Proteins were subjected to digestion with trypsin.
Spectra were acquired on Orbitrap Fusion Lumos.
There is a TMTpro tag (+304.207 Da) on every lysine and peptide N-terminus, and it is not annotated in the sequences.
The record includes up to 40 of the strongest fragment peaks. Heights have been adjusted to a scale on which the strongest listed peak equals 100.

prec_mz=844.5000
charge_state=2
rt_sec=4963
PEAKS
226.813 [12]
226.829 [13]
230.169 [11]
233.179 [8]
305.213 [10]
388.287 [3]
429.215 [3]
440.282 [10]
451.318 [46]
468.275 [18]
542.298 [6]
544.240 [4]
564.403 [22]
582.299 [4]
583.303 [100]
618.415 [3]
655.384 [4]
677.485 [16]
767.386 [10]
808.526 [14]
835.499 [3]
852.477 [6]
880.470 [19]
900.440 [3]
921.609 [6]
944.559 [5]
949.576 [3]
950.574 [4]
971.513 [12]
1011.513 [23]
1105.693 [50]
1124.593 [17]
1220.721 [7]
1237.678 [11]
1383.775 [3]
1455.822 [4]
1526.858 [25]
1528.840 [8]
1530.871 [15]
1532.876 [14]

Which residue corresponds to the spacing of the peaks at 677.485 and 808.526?
The peaks are 131.041 apart, matching methionine (M) with residue mass 131.040.

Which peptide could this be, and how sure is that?
YDPSLMLIK
Confidence in the match: near certain

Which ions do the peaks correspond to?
{"451.32": "y1", "564.40": "y2", "677.49": "y3", "808.53": "y4", "921.61": "y5", "1105.69": "y7", "1220.72": "y8", "468.28": "b1", "583.30": "b2", "767.39": "b4", "880.47": "b5", "1011.51": "b6", "1124.59": "b7", "1237.68": "b8", "440.28": "a1", "852.48": "a5", "835.50": "precursor-H2O++", "429.22": "internal-PSLM", "542.30": "internal-PSLML", "655.38": "internal-PSLMLI", "305.21": "intact tag"}

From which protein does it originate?
Oxidase-related protein (cbaB, Q6MI75), residues 299 to 307.

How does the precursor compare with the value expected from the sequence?
The m/z should be 844.5011 in theory, so the error is -1.3 ppm.

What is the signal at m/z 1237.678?
The annotation at m/z 1237.678 is b8, which stands for the first 8 residues (YDPSLMLI), charge 1+.